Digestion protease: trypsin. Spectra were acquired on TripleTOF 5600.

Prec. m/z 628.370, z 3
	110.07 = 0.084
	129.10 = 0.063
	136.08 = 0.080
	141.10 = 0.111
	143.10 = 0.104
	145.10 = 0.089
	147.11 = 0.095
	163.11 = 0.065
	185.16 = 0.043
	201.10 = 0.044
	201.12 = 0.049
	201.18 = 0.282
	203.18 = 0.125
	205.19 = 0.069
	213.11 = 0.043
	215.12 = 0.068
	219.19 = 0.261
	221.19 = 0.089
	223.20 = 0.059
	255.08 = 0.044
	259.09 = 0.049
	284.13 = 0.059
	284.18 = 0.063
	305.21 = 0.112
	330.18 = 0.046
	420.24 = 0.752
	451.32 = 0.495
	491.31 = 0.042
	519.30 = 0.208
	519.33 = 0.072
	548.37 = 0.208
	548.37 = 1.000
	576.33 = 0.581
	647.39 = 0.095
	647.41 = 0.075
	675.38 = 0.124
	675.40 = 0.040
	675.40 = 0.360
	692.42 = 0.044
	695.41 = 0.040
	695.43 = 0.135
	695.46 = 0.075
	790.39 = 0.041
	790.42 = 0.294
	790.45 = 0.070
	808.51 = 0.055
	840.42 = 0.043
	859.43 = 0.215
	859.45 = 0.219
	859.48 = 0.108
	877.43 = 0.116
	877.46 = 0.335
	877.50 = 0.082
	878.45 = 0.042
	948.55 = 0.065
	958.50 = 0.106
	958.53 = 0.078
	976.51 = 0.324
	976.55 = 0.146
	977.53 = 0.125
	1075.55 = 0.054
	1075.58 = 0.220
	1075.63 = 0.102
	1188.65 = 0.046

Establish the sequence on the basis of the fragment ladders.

Taking the precursor at m/z 628.370 with its charge of 3+, we get a neutral mass of 1882.088 Da.

Reading the y ions from the C-terminus, with water plus a proton (19.018) as the start:
y1 451.32: +432.30 = K(+304.21)
y2 548.37: +97.05 = P
y3 695.43: +147.06 = F
y4 808.51: +113.08 = L/I
Difference between MH+ and the last y ion: 1074.59 = a gap (residues unknown)

The b series goes from the N-terminus, and its starting value is a proton (1.007):
b1 420.24: +419.23 = D with the terminal +304.21
b2 519.30: +99.06 = V
b3 576.33: +57.03 = G
b4 675.40: +99.07 = V
b5 790.42: +115.02 = a gap consistent with D
b6 877.46: +87.04 = S
b7 976.51: +99.05 = V
b8 1075.58: +99.07 = V
b9 1188.65: +113.07 = L/I
Whole peptide (MH+, less water) minus the last b ion: 676.43 = a gap (residues unknown)

These steps get as far as (+304.21)-DVGV{115.02}SVVLFPK(+304.21), leaving the gaps open. Any L could be I.

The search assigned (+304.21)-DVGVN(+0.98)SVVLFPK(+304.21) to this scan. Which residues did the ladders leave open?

Gap 115.02 -> N(+0.98) (115.027)
Its calculated mass is 1882.103 Da, and the precursor gives 1882.088.

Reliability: 0.99
Fragment annotation: 305.21 = intact tag, 420.24 = b1, 451.32 = y1, 491.31 = a2, 519.30 = b2, 548.37 = y2, 576.33 = b3, 675.40 = b4, 695.43 = y3, 790.42 = b5, 808.51 = y4, 859.45 = b6-H2O, 877.46 = b6, 958.50 = b7-H2O, 976.51 = b7, 1075.58 = b8, 1188.65 = b9